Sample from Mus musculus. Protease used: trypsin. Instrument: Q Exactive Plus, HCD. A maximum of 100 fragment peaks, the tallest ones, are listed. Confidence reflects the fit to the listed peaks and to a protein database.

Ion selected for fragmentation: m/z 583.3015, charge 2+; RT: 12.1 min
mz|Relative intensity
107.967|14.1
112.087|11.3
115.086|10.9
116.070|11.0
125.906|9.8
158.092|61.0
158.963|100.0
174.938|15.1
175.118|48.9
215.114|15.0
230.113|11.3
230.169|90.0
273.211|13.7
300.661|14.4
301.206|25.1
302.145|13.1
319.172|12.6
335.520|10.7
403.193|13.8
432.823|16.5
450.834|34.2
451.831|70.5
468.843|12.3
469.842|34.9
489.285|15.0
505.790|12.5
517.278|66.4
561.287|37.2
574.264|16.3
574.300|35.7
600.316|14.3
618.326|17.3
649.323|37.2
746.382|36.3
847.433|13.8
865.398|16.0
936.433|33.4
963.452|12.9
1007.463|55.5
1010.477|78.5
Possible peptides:
1. (+229.16)-ASETQTSGR	0.99
Calculated mass: 1164.5938 Da | Mass error: -4.6 ppm | Cleavages seen: 6 of 8 | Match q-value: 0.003 | From protein: Actin-related protein 5 (Actr5, Q80US4) | Residues: 587-595 | Species: Mus musculus | Observed mass: 1164.588 Da
Labelled peaks: 230.17 is tag ion; 517.28 is b3; 158.09 is y1-NH3; 175.12 is y1; 649.32 is y6; 746.38 is b5; 574.30 is prec-H2O++; 301.21 is b1; 618.33 is b4; 865.40 is y8; 215.11 is y2-NH3; 489.29 is a3; 600.32 is b4-H2O; 847.43 is b6; 403.19 is y4-NH3; 273.21 is a1; 302.15 is y3-NH3; 319.17 is y3; 112.09 is immonium R-NH3